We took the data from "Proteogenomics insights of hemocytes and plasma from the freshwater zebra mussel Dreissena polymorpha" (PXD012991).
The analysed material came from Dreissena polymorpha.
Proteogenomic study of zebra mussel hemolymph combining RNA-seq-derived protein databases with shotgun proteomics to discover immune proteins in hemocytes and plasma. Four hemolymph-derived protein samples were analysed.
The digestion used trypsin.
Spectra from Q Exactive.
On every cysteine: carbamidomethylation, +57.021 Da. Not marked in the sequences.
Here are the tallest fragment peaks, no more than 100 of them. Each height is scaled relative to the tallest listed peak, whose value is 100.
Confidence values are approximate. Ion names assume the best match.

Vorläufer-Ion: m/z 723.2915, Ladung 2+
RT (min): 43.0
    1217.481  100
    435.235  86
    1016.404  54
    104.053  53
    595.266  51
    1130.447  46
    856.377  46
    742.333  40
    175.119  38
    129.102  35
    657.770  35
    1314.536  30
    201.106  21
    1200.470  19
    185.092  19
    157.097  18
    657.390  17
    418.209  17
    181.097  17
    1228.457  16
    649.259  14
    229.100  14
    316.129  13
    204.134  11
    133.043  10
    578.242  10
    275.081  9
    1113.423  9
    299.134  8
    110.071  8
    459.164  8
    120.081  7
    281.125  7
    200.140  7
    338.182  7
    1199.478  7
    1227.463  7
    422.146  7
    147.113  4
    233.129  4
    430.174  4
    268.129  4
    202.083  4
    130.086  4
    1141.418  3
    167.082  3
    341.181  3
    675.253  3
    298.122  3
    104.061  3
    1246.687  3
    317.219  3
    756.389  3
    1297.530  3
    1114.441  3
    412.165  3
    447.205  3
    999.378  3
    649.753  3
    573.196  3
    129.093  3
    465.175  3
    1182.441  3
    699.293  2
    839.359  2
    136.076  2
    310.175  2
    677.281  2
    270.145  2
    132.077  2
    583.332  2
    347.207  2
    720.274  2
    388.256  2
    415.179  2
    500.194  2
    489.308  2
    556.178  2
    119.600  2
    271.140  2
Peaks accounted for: 175.119 (y1), 338.182 (y2), 435.235 (y3), 595.266 (y4), 742.333 (y5), 856.377 (y6), 1016.404 (y7), 1130.447 (y8), 1217.481 (y9), 1314.536 (y10), 657.770 (y10^2+), 229.100 (b2), 316.129 (b3), 430.174 (b4), 418.209 (y3-NH3), 578.242 (y4-NH3), 999.378 (y7-NH3), 500.194 (y7-NH3^2+), 1113.423 (y8-NH3), 1199.478 (y9-H2O), 649.259 (y10-NH3^2+), 298.122 (b3-H2O), 412.165 (b4-H2O), 201.106 (a2), 157.097 (PS-CO internal), 167.082 (PS-H2O internal), 185.092 (PS internal), 202.083 (SN internal), 275.081 (NC internal), 281.125 (PSN-H2O internal), 299.134 (PSN internal), 422.146 (CNF internal), 459.164 (PSNC internal), 720.274 (PSNCNF internal), 104.053 (imm M), 120.081 (imm F), 133.043 (imm C(cam)), 136.076 (imm Y)
Assignment: MPSNCNFCPYR
Est. probability: 0.99
Modifications: only the fixed ones
Precursor error: -0.1 ppm
Protein's organism: Dreissena polymorpha
Measured neutral mass: 1444.568 Da
Order taken from the database: none